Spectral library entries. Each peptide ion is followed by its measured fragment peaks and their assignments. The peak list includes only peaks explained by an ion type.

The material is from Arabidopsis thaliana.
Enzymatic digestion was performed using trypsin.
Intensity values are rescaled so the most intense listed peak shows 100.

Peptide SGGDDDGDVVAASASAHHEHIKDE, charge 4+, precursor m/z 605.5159
145.061   14.38 "b2", 159.077   5.84 "int. AS", 171.112   6.55 "int. VA", 202.082   8.95 "b3"
212.102   10.81 "int. AAS-H2O", 230.115   6.49 "int. AAS", 242.152   5.69 "int. VAA", 288.082   10.49 "int. GDD"
391.182   23.85 "y3", 403.110   9.99 "int. GDDD", 432.136   8.72 "b5", 454.214   10.13 "y7^2"
477.896   5.98 "y13^3", 478.227   6.28 "y13^3 13C", 504.265   8.32 "y4", 522.750   9.94 "y8^2"
558.267   7.70 "y9^2", 601.781   17.09 "y10^2", 637.301   29.57 "y11^2", 680.816   50.05 "y12^2"
701.199   14.23 "b8-H2O", 716.334   69.04 "y13^2", 719.211   46.41 "b8", 742.846   19.78 "y14-H2O^2"
751.853   100.00 "y14^2", 792.379   7.82 "y15-H2O^2", 800.268   10.02 "b9-H2O", 801.388   34.23 "y15^2"
818.277   42.94 "b9", 907.426   7.35 "y7", 908.431   7.59 "y17^2", 917.347   9.88 "b10"
1044.479   8.21 "y8"
Confidence in the match: 99%

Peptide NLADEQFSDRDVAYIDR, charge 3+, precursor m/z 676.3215
175.118   13.15 "y1", 200.138   37.96 "a2", 202.118   2.88 "y3^2", 211.107   3.65 "b2-NH3"
228.134   11.93 "b2", 299.170   3.08 "b3", 504.264   8.98 "y8^2", 566.295   2.21 "y4"
605.295   5.47 "y10^2", 637.328   7.37 "y5", 678.830   7.97 "y11^2", 736.395   4.83 "y6"
742.855   7.18 "y12^2", 807.381   17.76 "y13^2", 864.892   39.28 "y14^2", 891.404   5.61 "y15-H2O^2"
900.411   100.00 "y15^2", 905.391   2.80 "b8"
Confidence in the match: 99%

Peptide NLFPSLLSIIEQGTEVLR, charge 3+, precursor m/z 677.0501
175.119   81.43 "y1", 200.139   78.21 "a2", 228.134   45.18 "b2", 298.176   21.83 "int. PSL"
375.203   63.14 "b3", 387.270   23.97 "y3", 411.260   24.58 "int. PSLL", 516.314   22.88 "y4"
617.362   20.92 "y5", 674.383   95.57 "y6", 785.421   29.37 "y7-NH3", 802.441   77.57 "y7"
854.477   20.34 "b8-H2O", 913.469   21.61 "y8-H2O", 931.485   100.00 "y8", 1044.565   73.91 "y9"
1244.684   38.95 "y11"
Confidence in the match: 99%

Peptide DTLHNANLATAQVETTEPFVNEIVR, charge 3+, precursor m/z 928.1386
173.092   5.98 "int. AT", 175.119   14.84 "y1", 200.103   7.26 "int. AQ", 217.134   8.14 "int. PF-CO"
245.129   6.39 "int. PF", 475.739   5.44 "b9^2", 487.279   6.63 "y8^2", 517.257   13.15 "b10-H2O^2"
517.753   6.44 "b10-NH3^2", 526.263   6.40 "b10^2", 552.779   6.88 "b11-H2O^2", 616.802   7.49 "b12-H2O^2"
625.810   5.63 "b12^2", 652.304   5.40 "b6", 766.349   13.45 "b7", 876.492   7.75 "y7"
879.428   15.32 "b8", 950.465   24.55 "b9", 973.546   100.00 "y8", 1033.500   10.72 "b10-H2O"
1051.510   9.74 "b10", 1102.581   17.87 "y9", 1104.556   9.66 "b11-H2O", 1122.556   9.66 "b11"
1203.621   15.16 "y10", 1222.610   6.92 "a12", 1250.614   13.11 "b12", 1304.672   15.97 "y11"
1433.721   20.92 "y12", 1532.800   5.96 "y13"
Confidence in the match: 99%